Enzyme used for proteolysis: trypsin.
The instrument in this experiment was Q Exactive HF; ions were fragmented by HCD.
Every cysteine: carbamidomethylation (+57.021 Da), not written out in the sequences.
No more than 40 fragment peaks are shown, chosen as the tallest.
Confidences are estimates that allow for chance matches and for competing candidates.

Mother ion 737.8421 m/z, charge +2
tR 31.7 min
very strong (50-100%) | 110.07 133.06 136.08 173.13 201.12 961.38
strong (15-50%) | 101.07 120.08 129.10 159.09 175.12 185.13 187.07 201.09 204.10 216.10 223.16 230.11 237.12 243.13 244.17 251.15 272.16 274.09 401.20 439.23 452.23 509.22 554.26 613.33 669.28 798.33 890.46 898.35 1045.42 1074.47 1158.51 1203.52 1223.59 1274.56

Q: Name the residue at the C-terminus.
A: It is arginine (R).

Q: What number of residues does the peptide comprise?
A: Peptide length = 12 residues.

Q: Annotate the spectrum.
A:
175.12: y1 +R
439.23: y3 +YT
554.26: y4 +D
669.28: y5 +D
798.33: y6 +E
961.38: y7 +Y
1074.47: y8 +I
1203.52: y9 +E
1274.56: y10 +A
201.12: b2 +SL
272.16: b3 +A
401.20: b4 +E
173.13: a2
244.17: a3
185.13: int. LA
201.09: int. AE
243.13: int. EI
136.08: immonium Y

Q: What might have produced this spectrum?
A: SLAEIYEDDYTR (0.99)

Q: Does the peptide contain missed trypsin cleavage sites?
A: Missed cleavages: none.

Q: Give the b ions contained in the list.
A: b2, b3 and b4.

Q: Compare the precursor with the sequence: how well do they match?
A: Theory gives m/z 737.8385; the error is then +4.9 ppm.

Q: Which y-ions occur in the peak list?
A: y1, y3, y4, y5, y6, y7, y8, y9 and y10.